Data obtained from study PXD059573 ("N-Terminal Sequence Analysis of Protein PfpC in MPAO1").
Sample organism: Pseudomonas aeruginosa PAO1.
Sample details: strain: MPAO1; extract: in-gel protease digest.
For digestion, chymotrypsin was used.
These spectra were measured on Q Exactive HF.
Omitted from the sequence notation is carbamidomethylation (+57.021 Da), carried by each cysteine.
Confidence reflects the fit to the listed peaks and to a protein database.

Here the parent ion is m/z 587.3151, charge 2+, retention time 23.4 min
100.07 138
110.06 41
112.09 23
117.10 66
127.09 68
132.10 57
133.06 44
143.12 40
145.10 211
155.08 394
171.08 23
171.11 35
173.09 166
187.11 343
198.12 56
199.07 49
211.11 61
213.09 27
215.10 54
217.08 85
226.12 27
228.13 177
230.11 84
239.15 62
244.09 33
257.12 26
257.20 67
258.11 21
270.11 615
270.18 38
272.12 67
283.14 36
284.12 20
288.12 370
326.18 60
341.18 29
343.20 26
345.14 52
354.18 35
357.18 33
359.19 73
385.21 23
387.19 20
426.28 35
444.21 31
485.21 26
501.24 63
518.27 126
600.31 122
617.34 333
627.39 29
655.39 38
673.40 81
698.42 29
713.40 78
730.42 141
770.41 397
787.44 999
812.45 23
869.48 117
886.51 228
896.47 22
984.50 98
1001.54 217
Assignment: ATDVGIVRTQN - 99%
Formula: C48H84N16O18
Theoretical neutral mass: 1172.6149 Da
Mass error: +0.6 ppm
Cleavages seen: 8 of 10
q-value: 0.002
Species: Pseudomonas aeruginosa
Precursor neutral mass: 1172.616 Da
Termini: one end was not made by the enzyme
Fragment ions:
133.06: y1 +N
518.27: y4 +RTQ
617.34: y5 +V
730.42: y6 +I
787.44: y7 +G
886.51: y8 +V
1001.54: y9 +D
173.09: b2 +AT
288.12: b3 +D
387.19: b4 +V
444.21: b5 +G
812.45: b8 +IVR
244.09: y2-NH3
345.14: y3-NH3
501.24: y4-NH3
600.31: y5-NH3
713.40: y6-NH3
770.41: y7-NH3
869.48: y8-NH3
984.50: y9-NH3
155.08: b2-H2O
270.11: b3-H2O
896.47: b9-NH3
145.10: a2
359.19: a4
143.12: GI-CO internal
171.11: GI internal
187.11: DV-CO internal
199.07: TD-H2O internal
215.10: DV internal
217.08: TD internal
230.11: TQ internal
270.18: VGI internal
272.12: DVG internal
385.21: DVGI internal
426.28: GIVR internal
112.09: immonium R-NH3